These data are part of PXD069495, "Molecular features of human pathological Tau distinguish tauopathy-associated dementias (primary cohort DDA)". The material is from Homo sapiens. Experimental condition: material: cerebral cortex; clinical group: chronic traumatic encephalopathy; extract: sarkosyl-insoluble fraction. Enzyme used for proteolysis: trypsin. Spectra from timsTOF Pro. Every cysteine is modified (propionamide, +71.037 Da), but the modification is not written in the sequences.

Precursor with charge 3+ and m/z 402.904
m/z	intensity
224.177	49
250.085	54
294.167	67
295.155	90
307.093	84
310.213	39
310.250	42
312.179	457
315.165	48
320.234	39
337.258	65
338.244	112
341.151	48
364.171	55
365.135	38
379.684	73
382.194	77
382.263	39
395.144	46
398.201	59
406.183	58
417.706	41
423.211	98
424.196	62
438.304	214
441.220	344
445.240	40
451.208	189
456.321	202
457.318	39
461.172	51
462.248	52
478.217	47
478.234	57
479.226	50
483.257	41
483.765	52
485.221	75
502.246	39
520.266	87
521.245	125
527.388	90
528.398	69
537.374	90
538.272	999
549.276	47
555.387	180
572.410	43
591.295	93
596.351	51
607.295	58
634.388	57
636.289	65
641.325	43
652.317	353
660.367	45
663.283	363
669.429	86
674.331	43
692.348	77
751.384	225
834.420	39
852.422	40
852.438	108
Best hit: KLLTVNPEHR [very high, 99%]
Modifications: none | Intensity explained: 62% | Cleavages seen: 7 of 9 | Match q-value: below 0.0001 | Species: Homo sapiens | Stretches of unproven order: K1-L2, H9-R10
Labelled peaks: 538.272 y4+, 312.179 y2+, 652.317 y5+, 441.220 y3+, 751.384 y6+, 438.304 b4-H2O+, 456.321 b4+, 555.387 b5+, 521.245 y4-NH3+, 338.244 b3-NH3+, 852.438 y7+, 423.211 y3-H2O+, 295.155 y2-NH3+, 537.374 b5-H2O+, 527.388 a5+, 520.266 y4-H2O+, 669.429 b6+, 294.167 y2-H2O+, 337.258 b3-H2O+, 424.196 y3-NH3+, 224.177 b2-H2O+, 315.165 int(TVN), 483.257 y8++, 834.420 y7-H2O+